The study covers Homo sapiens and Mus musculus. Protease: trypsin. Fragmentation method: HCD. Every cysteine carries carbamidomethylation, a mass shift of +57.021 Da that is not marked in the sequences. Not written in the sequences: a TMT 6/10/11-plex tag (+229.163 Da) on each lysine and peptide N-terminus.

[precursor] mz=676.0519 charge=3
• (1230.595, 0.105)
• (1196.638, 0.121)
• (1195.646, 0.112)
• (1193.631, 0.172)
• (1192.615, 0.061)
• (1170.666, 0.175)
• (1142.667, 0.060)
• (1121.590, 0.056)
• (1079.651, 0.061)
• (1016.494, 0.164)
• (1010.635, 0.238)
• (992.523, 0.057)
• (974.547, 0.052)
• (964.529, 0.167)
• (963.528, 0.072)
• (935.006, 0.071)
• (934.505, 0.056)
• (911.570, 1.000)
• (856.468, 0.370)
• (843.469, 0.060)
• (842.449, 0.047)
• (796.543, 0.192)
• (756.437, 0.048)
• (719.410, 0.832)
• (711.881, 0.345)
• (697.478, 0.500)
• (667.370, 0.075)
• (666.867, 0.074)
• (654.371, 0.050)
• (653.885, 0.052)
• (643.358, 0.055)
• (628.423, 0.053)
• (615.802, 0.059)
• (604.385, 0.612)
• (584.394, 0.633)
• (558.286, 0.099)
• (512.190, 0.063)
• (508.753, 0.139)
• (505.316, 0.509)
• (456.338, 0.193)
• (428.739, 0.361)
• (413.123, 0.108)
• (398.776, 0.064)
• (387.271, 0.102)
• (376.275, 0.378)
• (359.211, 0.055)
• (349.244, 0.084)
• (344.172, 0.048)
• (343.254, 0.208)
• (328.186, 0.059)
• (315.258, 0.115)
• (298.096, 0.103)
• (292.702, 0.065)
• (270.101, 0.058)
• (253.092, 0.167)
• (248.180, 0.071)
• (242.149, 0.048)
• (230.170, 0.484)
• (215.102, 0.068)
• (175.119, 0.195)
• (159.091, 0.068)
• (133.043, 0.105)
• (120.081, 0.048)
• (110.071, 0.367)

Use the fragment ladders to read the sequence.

In neutral form, the 3+ precursor at m/z 676.0519 has a mass of 2025.134 Da.

y series (read from the C-terminus; start 19.018, water plus a proton):
y1 376.275: +357.257 = K(+229.16)
y2 505.316: +129.041 = E
y3 604.385: +99.069 = V
y4 719.410: +115.025 = D
y5 856.468: +137.058 = H
y6 1016.494: +160.026 = C(+57.02)
y8 1230.595: +214.101 = a gap that could be D + V
MH+ exceeds the last y ion by 795.55, corresponding to an unresolved gap

Reading the b ions from the N-terminus, with a proton (1.007) as the start:
b1 343.254: +342.247 = L/I with the terminal +229.16
b2 456.338: +113.084 = L/I
b3 584.394: +128.056 = Q
b4 697.478: +113.084 = L/I
b5 796.543: +99.065 = V
b6 911.570: +115.027 = D
b7 1010.635: +99.065 = V
b8 1170.666: +160.031 = C(+57.02)

The peptide assignment is ILQIVDVCHDVEK, for which the calculated mass is 2025.133 Da. The steps do not tell L from I, so the letters chosen there are not shown by the ladders.

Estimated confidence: 99%
Peaks accounted for:
110.071	imm(H)
133.043	imm(C(cam))
215.102	int. VD
230.170	tag ion
242.149	int. LQ
253.092	int. HD
270.101	int. CH-CO
298.096	int. CH
315.258	a(1)
328.186	int. IVD
343.254	b(1)
376.275	y(1)
413.123	int. CHD
428.739	y(5)++
456.338	b(2)
505.316	y(2)
508.753	y(6)++
512.190	int. DVCH
558.286	y(7)++
584.394	b(3)
604.385	y(3)
615.802	y(8)++
654.371	b(9)++
697.478	b(4)
711.881	b(10)++
719.410	y(4)
796.543	b(5)
842.449	y(12)++
856.468	y(5)
911.570	b(6)
1010.635	b(7)
1016.494	y(6)
1170.666	b(8)
1230.595	y(8)